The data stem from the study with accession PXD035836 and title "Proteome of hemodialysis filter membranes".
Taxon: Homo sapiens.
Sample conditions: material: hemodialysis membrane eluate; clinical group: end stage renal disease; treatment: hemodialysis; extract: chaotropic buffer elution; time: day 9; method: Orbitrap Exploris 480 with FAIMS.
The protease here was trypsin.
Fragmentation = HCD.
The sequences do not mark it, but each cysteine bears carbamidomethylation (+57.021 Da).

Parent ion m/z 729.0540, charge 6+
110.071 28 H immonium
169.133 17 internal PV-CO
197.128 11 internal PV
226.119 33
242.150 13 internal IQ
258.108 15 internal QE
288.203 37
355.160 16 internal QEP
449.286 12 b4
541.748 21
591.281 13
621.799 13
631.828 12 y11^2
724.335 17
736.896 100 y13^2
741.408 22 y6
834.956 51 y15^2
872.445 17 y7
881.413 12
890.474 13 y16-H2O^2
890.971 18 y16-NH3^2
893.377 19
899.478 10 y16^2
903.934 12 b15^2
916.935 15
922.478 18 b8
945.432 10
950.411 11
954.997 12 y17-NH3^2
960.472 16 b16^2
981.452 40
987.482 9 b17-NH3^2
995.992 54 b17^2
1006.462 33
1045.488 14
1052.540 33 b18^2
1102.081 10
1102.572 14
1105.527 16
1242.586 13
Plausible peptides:
* VVLHPDFNIQNYNHDIALVQLQEPVPLGPHVMPVCLPR | 0.90
Chemical formula: C199H310N54O53S2; Calculated monoisotopic mass: 4368.2664 Da; Bond coverage: 12 of 37; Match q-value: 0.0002; Source protein: Isoform 2 of Mannan-binding lectin serine protease 1 (MASP1, P48740-2); Residues: 539-576; Residues the ladder does not order: V1-H4, P5-N8, I9-D15, V19-Q22, P24-V25, P26-L27, G28-V31, P33-R38